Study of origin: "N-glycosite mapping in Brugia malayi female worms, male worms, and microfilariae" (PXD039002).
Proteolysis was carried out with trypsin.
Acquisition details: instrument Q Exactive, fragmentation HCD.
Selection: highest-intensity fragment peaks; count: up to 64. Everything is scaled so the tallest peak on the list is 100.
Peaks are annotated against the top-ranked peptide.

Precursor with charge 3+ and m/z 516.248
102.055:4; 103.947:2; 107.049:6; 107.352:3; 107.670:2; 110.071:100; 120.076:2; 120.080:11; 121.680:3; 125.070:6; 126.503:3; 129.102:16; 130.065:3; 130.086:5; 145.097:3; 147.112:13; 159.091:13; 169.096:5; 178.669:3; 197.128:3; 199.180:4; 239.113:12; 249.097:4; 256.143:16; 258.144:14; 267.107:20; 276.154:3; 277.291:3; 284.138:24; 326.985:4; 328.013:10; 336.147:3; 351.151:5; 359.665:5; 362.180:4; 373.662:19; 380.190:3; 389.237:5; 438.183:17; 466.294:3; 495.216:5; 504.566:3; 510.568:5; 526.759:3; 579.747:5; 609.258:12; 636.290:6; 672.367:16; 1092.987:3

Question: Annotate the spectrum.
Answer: y1+ 147.112; y2+ 276.154; y3+ 389.237; y5+ 672.367; y8++ 526.759; b2+ 267.107; b3+ 380.190; b4+ 495.216; b5+ 609.258; b6++ 373.662; b7++ 438.183; b9++ 579.747; b10++ 636.290; y1-H2O+ 129.102; y1-NH3+ 130.086; y2-H2O+ 258.144; b2-H2O+ 249.097; b3-H2O+ 362.180; a2+ 239.113; prec-NH3+++ 510.568; internal PW-CO 256.143; internal PW 284.138; E immonium 102.055; H immonium 110.071; W immonium 159.091

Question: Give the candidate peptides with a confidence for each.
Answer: HEIDNHEPWIEK
Est. probability: 99%

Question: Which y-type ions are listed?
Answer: y1, y2, y3, y5 and y8.

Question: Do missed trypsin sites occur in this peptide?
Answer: None.

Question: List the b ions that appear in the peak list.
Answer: b2, b3, b4, b5, b6, b7, b9 and b10.